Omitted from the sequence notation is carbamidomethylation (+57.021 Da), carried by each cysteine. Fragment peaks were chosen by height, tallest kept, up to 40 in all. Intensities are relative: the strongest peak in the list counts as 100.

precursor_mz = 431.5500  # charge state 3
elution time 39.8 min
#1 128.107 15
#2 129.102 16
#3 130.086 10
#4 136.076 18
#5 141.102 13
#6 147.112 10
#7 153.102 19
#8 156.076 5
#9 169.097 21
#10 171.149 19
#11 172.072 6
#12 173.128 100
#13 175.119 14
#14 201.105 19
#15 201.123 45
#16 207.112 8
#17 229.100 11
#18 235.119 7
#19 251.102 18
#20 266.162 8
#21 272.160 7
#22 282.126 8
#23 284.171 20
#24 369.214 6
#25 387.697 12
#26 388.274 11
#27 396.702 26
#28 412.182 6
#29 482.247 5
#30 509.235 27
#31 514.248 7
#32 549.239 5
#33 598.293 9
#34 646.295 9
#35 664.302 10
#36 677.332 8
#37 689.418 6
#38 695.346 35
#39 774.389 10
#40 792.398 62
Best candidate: TVAPMPPAQDHK isolated at M+1
Confidence: 0.90
PTMs: none; Elemental formula: C56H90N16O17S; Intensity explained: 75%; Bonds covered: 8 of 11; Protein match: Trifunctional purine biosynthetic protein adenosine-3 (GART, P22102); Species: Homo sapiens; Residues whose order the peaks leave open: T1-V2, A8-D10
Labelled peaks:
129.102 → y(1)-H2O
130.086 → y(1)-NH3
141.102 → AP-CO internal
147.112 → y(1)
169.097 → AP internal
173.128 → a(2)
201.105 → PM-CO internal
201.123 → b(2)
229.100 → PM internal
266.162 → y(2)-H2O
272.160 → b(3)
284.171 → y(2)
369.214 → b(4)
387.697 → y(7)-H2O++
396.702 → y(7)++
412.182 → PAQD internal
482.247 → b(5)-H2O
509.235 → PPAQD internal
549.239 → PAQDH internal
598.293 → y(5)
646.295 → PPAQDH internal
677.332 → y(6)-H2O
695.346 → y(6)
774.389 → y(7)-H2O
792.398 → y(7)

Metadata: Taxonomy: Homo sapiens. The sample: run type: fraction series; strain: HEK293; material: cells; dose: 250 µg peptide; fraction: 06. Digestion protease: trypsin. Method used for fragmentation: HCD.